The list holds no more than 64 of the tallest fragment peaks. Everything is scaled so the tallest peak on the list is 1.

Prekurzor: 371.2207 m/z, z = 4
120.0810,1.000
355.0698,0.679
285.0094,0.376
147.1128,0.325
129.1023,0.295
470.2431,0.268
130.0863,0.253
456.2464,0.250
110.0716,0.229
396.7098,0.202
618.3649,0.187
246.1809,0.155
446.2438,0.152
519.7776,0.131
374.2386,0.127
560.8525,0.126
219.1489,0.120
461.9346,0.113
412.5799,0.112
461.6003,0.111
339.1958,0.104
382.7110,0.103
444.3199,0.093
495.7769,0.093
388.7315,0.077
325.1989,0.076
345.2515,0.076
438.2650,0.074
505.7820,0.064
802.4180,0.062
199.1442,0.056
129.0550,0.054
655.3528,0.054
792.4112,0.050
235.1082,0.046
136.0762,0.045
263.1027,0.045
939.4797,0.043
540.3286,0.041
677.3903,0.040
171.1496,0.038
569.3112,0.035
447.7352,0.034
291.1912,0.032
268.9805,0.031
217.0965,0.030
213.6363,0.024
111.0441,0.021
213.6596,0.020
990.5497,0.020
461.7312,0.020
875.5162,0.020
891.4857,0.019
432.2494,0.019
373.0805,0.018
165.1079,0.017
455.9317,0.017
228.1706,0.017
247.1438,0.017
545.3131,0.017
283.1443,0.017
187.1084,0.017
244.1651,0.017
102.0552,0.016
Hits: {"VFDVRLNGHVVVK": 0.99}
Matched intensity: 53%
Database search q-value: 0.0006
Protein: Malectin (Mlec, Q6ZQI3)
Protein positions: 138-150
Peak annotations:
  147.11 y1 +K
  246.18 y2 +V
  345.25 y3 +V
  444.32 y4 +V
  291.19 y5^2+ +H
  560.85 y10^2+
  374.24 y10^3+
  618.36 y11^2+ +D
  412.58 y11^3+
  461.60 y12^3+ +F
  247.14 b2 +VF
  519.78 b9^2+
  569.31 b10^2+ +V
  129.10 y1-18
  130.09 y1-17
  228.17 y2-18
  219.15 a2
  171.15 int VV-28
  199.14 int VV
  235.11 int FD-28
  263.10 int FD
  110.07 imm(H)
  120.08 imm(F)
  461.93 y12^3+ isotope

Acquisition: The sample analysed here came from Mus musculus. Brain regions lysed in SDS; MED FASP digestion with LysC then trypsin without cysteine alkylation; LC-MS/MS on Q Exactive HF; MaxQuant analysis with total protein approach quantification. Digested with trypsin. Spectra from Q Exactive HF, fragmentation method HCD.